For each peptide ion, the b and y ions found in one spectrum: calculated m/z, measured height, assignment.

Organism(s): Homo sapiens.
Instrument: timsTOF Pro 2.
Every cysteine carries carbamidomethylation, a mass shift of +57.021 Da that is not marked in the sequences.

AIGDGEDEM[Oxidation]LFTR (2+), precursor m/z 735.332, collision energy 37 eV
<pre>
276.1666,54 y2;
357.1768,72 b4;
414.1983,91 b5;
423.2350,78 y3;
536.3191,100 y4;
543.2409,59 b6;
658.2679,47 b7;
683.3545,74 y5;
787.3104,36 b8;
812.3971,48 y6;
927.4241,49 y7;
1047.4299,34 b10;
1056.4667,51 y8;
1113.4882,73 y9;
1194.4983,56 b11;
1228.5150,60 y10;
1285.5365,62 y11
</pre>

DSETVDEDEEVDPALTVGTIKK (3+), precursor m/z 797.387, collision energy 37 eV
<pre>
332.1088,66 b3;
433.1565,76 b4;
514.3292,96 y10²⁺;
532.2249,61 b5;
546.3610,40 y5;
571.8426,35 y11²⁺;
645.4294,60 y6;
647.2519,38 b6;
746.4771,47 y7;
807.9329,77 y15²⁺;
859.5612,41 y8;
872.4542,100 y16²⁺;
929.9677,76 y17²⁺;
979.5018,92 y18²⁺;
1027.6510,45 y10;
1030.0258,65 y19²⁺;
1094.5470,81 y20²⁺;
1149.4066,32 b10;
1241.7463,26 y12
</pre>

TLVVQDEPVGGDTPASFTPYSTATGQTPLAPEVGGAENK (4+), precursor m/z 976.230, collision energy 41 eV
<pre>
450.7247,100 y9²⁺;
541.3344,36 b5;
641.8355,89 y13²⁺;
785.4040,71 b7;
820.4179,65 y17²⁺;
900.4421,54 y9;
981.5251,38 b9;
1038.5466,23 b10;
1044.5159,75 y21²⁺;
1181.6161,42 y12;
1210.5950,42 b12;
1311.6427,64 b13;
1410.7223,38 y14
</pre>

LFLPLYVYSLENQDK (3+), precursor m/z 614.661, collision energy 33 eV
<pre>
417.2036,70 y7²⁺;
471.2966,45 b4;
584.3807,100 b5;
633.2839,46 y5;
746.3679,98 y6;
747.4440,40 b6;
833.4000,75 y7;
846.5124,67 b7;
996.4633,72 y8
</pre>

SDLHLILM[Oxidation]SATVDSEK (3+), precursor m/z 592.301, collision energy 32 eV
<pre>
289.1450,45 y5²⁺;
363.1874,31 y3;
375.1874,34 y7²⁺;
396.7343,57 b7²⁺;
453.2092,63 b4;
470.2520,47 b8²⁺;
478.2144,88 y4;
513.7681,56 b9²⁺;
566.2933,36 b5;
577.2828,67 y5;
599.8105,47 b11²⁺;
678.3304,85 y6;
679.3774,100 b6;
749.3676,40 y7;
750.3741,45 b14²⁺;
792.4614,93 b7;
836.3996,61 y8;
939.4968,30 b8;
983.4350,23 y9;
1026.5288,17 b9
</pre>

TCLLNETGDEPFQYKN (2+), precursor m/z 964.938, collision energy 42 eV
<pre>
262.0856,70 b2;
488.2537,78 b4;
699.3461,39 y5;
731.3392,69 b6;
796.3988,69 y6;
832.3869,36 b7;
925.4414,24 y7;
1097.4899,54 y9;
1198.5375,100 y10
</pre>

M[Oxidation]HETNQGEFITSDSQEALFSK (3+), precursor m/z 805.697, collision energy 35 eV
<pre>
234.1448,46 y2;
381.2133,21 y3;
411.7214,67 y7²⁺;
494.2973,63 y4;
565.3344,100 y5;
602.2586,58 b10²⁺;
606.7908,49 y11²⁺;
629.2348,34 b5;
663.3328,59 y12²⁺;
694.3770,27 y6;
736.8670,68 y13²⁺;
757.2933,43 b6;
814.3148,40 b7;
822.4356,47 y7;
909.4677,48 y8;
925.8785,37 b16²⁺;
943.3574,60 b8;
961.3971,56 b17²⁺;
1017.9391,54 b18²⁺;
1024.4945,35 y9;
1090.4258,27 b9;
1091.4733,16 b19²⁺;
1111.5266,40 y10;
1212.5742,29 y11
</pre>

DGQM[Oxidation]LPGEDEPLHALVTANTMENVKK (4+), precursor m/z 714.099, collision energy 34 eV
<pre>
301.1143,100 b3;
448.1497,78 b4;
488.3191,29 y4;
561.2337,43 b5;
617.3617,32 y5;
709.8872,43 y13²⁺;
748.4022,82 y6;
849.4499,27 y7;
883.4851,48 y16²⁺;
910.4302,31 b17²⁺;
948.0064,46 y17²⁺;
963.4928,57 y8;
1005.5198,49 y18²⁺;
1034.5299,29 y9;
1070.0411,29 y19²⁺;
1088.4200,15 b10;
1135.5776,59 y10;
1147.0782,40 y21²⁺;
1203.6204,18 y22²⁺;
1234.6460,31 y11
</pre>

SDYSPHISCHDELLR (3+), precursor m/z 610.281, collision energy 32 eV
<pre>
366.1296,31 b3;
391.7114,71 y6²⁺;
401.2871,51 y3;
444.1983,35 b8²⁺;
453.1616,35 b4;
471.7267,43 y7²⁺;
515.2427,60 y8²⁺;
530.3297,45 y4;
571.7848,47 y9²⁺;
592.7431,43 b10²⁺;
640.3142,50 y10²⁺;
645.3566,57 y5;
650.2566,48 b11²⁺;
687.2733,30 b6;
688.8406,36 y11²⁺;
732.3566,100 y12²⁺;
782.4155,13 y6;
800.3574,32 b7;
813.8883,73 y13²⁺;
871.4017,29 y14²⁺;
887.3893,46 b8;
942.4462,30 y7;
1029.4781,45 y8;
1047.4200,7 b9;
1142.5623,31 y9;
1376.6740,35 y11
</pre>

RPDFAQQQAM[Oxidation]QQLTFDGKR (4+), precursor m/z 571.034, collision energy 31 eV
<pre>
254.1611,26 b2;
294.1505,20 b5²⁺;
360.2354,18 y3;
369.1881,100 b3;
422.2090,17 b7²⁺;
475.2623,25 y4;
516.2565,18 b4;
521.7569,29 b9²⁺;
546.7935,23 y9²⁺;
587.2936,54 b5;
595.2746,35 b10²⁺;
620.3112,48 y10²⁺;
622.3307,34 y5;
655.8297,55 y11²⁺;
715.3522,52 b6;
719.8590,26 y12²⁺;
723.3784,25 y6;
783.8883,16 y13²⁺;
836.4625,13 y7;
843.4108,14 b7;
964.5211,10 y8;
971.4694,12 b8;
1092.5796,16 y9
</pre>

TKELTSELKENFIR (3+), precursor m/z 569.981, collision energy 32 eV
<pre>
230.1499,15 b2;
288.2030,12 y2;
359.1925,10 b3;
395.2031,9 b7²⁺;
403.7296,16 y6²⁺;
435.2714,23 y3;
460.2716,17 y7²⁺;
472.2766,19 b4;
524.7929,7 y8²⁺;
549.3143,38 y4;
568.3090,27 y9²⁺;
573.3243,11 b5;
580.3139,8 b10²⁺;
618.8328,26 y10²⁺;
660.3563,12 b6;
675.3748,36 y11²⁺;
678.3569,100 y5;
739.8961,81 y12²⁺;
789.3989,6 b7;
803.9436,14 y13²⁺;
806.4519,22 y6;
902.4829,6 b8;
919.5359,22 y7;
1030.5779,2 b9;
1048.5786,12 y8;
1135.6106,14 y9;
1236.6583,3 y10;
1349.7423,4 y11
</pre>

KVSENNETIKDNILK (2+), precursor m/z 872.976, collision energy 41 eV
<pre>
444.2453,52 b4;
730.4457,66 y6;
801.3737,65 b7;
944.5775,52 y8;
1015.5055,100 b9;
1187.6631,29 y10;
1258.6273,75 b11
</pre>

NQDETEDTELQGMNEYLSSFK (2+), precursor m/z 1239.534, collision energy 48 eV
<pre>
294.1812,100 y2;
468.2453,69 y4;
588.2260,91 b5;
717.2686,86 b6;
933.3432,36 b8;
1175.5402,68 y10
</pre>